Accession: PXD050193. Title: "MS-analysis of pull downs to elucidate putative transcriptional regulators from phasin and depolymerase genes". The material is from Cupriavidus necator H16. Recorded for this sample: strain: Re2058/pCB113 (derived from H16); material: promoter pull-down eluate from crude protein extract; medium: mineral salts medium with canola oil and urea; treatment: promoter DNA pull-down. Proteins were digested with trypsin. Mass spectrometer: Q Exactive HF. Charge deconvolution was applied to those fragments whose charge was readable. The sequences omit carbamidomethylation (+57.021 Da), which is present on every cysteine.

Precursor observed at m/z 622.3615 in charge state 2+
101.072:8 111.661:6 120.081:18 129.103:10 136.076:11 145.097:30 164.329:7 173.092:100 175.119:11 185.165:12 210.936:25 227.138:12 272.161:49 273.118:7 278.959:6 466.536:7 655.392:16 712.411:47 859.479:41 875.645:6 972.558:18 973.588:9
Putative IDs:
  TAVLFGPANVVR [99%]
Modified residues: none
Formula: C57H94N16O15
Share of listed intensity explained: 73%
Bond coverage: 6 of 11
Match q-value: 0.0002
Protein: Transcriptional regulator (H16_B1876, Q0K016)
Protein's organism: Cupriavidus necator
Precursor neutral mass: 1242.708 Da
Marked peaks:
120.081  Imm-F
145.097  a2
173.092  b2
175.119  y1
272.161  b3
655.392  y6
712.411  y7
859.479  y8
972.558  y9